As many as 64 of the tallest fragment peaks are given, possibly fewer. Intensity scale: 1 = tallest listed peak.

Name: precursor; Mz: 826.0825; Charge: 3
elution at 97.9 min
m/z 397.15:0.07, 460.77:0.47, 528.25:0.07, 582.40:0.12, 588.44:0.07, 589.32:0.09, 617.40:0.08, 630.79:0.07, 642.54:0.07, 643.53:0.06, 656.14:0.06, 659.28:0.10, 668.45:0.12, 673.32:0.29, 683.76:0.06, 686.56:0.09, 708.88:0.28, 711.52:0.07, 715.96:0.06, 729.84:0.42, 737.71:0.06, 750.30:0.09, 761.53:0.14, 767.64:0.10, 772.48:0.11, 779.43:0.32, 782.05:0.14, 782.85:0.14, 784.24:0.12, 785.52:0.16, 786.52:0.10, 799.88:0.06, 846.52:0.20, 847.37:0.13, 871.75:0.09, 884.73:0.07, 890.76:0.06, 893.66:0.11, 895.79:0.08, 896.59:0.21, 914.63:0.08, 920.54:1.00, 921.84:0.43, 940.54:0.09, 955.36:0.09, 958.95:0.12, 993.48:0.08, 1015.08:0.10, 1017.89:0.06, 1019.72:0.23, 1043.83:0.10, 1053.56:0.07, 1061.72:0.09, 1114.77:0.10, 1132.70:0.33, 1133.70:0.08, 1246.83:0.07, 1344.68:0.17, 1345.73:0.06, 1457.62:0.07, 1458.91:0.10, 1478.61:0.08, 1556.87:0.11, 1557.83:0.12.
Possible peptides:
#1 LGSEVTVVEFAPDIVPSM[Oxidation]DGEIR (90%)
PTMs: oxidation on M18; Explained intensity: 47%; Cleavages seen: 7 of 22; Order not fixed by the main ion series: L1-V7, A11-I14, P16-M18, D19-R23
What each peak is: y8 2+ at 460.77; y5 at 589.32; b7-H2O at 668.45; y12 2+ or b13 2+ at 673.32; b7 at 686.56; b14 2+ at 729.84; y14 2+ at 782.05; b8 at 785.52; b8 isotope at 786.52; y15 2+ at 846.52; b9 at 914.63; y8 at 920.54; y9 at 1019.72; b10 at 1061.72; y10 or b11 at 1132.70; y12 or b13 at 1344.68; b15 at 1556.87; b15 isotope at 1557.83

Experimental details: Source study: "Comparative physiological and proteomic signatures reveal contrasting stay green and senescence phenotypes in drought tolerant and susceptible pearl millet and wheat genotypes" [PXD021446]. Species listed for the study: Triticum aestivum and [Pennisetum] glaucum subsp. monodii. SDS/phenol protein extraction, SDS-PAGE pre-fractionation, in-gel trypsin digestion; 1 µg peptides on EASY-Spray C18 50 cm column, 90 min gradient, nESI-MS/MS on LTQ Orbitrap Elite, top-20 CID data-dependent acquisition; NSAF label-free quantification. Sample conditions: extract: total protein, SDS-PAGE pre-fractionated, in-gel tryptic digest. Digestion was done with trypsin. The instrument in this experiment was LTQ Orbitrap Elite; ions were fragmented by CID. MS2 resolution: low (0.5 m/z tolerance).